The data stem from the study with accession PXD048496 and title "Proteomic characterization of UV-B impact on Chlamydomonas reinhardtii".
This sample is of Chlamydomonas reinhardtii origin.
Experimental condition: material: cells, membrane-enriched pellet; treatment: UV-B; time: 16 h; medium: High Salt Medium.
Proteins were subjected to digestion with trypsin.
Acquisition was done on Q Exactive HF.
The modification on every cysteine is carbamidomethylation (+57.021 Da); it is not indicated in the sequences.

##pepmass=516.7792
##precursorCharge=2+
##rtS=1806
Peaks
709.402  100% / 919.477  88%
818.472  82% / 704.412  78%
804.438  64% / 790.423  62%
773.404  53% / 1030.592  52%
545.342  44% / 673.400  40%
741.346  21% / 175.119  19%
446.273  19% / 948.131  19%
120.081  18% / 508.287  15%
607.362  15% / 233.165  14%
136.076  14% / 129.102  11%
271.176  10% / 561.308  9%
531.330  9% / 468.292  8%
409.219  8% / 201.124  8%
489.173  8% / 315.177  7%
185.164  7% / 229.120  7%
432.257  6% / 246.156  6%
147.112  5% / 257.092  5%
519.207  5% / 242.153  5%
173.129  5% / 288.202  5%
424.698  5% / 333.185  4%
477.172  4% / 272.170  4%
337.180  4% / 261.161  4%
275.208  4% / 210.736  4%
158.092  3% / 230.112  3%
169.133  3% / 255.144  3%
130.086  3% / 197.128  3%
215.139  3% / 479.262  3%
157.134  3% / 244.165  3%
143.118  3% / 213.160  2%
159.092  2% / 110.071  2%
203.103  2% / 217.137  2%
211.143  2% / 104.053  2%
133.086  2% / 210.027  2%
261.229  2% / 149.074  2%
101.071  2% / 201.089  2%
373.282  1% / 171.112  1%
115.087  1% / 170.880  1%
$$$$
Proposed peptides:
* IDMQVLSAR, probability 0.99
Modifications: none
Elemental formula: C43H77N13O14S
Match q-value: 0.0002
Species: Chlamydomonas reinhardtii
Neutral mass: 1031.544 Da
Residues whose order the peaks leave open: none
Peak identities: {"919.477": "y8+", "804.438": "y7+", "545.342": "y5+", "673.400": "y6+", "175.119": "y1+", "446.273": "y4+", "201.124": "a2+", "315.177": "y3-H2O+", "229.120": "b2+", "246.156": "y2+", "333.185": "y3+", "158.092": "y1-NH3+", "104.053": "immonium M", "101.071": "immonium Q"}